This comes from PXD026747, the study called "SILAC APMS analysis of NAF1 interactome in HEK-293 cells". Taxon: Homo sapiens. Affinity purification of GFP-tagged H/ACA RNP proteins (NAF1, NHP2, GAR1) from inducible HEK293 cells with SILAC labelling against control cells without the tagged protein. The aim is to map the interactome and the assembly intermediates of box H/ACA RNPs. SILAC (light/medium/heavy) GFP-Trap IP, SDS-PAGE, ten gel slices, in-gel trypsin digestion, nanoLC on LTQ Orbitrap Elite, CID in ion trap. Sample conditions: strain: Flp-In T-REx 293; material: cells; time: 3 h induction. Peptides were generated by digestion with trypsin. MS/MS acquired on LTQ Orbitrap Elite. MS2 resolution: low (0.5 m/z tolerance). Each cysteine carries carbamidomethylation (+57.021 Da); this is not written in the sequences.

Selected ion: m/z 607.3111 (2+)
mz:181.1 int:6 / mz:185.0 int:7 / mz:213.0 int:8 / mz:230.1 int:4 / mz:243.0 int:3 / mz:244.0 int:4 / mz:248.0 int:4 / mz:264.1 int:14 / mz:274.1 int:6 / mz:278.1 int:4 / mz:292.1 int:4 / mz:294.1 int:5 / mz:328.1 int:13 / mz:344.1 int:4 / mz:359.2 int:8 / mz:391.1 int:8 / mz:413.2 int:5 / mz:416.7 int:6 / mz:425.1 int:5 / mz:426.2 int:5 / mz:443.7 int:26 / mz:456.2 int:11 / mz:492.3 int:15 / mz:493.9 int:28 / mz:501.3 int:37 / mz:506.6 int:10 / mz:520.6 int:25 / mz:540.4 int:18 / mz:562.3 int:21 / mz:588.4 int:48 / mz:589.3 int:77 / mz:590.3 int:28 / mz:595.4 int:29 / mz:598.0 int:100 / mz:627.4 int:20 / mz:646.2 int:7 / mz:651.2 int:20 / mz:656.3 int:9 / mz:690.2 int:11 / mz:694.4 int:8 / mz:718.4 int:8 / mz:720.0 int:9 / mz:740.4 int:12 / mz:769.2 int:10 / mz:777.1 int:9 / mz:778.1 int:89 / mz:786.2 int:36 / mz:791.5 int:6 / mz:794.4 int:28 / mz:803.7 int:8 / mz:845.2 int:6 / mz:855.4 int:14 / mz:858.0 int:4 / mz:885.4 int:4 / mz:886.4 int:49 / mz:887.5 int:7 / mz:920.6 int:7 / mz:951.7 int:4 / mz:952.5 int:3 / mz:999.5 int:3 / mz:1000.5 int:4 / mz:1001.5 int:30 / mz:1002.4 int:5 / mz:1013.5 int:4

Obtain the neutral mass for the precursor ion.
M = (m/z − 1.00728) × 2 = 1212.608 Da.

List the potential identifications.
EASADLSPYVR(+6.02)
Estimated confidence: very high
Competing matches: nothing close

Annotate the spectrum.
181.1 (y1); 359.2 (b4); 426.2 (y3-NH3); 456.2 (b5-H2O); 540.4 (y4); 598.0 (precursor-H2O++); 627.4 (y5); 656.3 (b7-H2O); 740.4 (y6); 855.4 (y7); 1013.5 (y9)

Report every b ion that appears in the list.
b4.

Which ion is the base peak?
The signal at m/z 598.0 is annotated precursor-H2O++: the whole peptide after loss of water.

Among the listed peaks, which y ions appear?
y1, y4, y5, y6, y7 and y9.

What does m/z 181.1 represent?
The identity of the m/z 181.1 peak is y1: the last residue (R), charge 1+.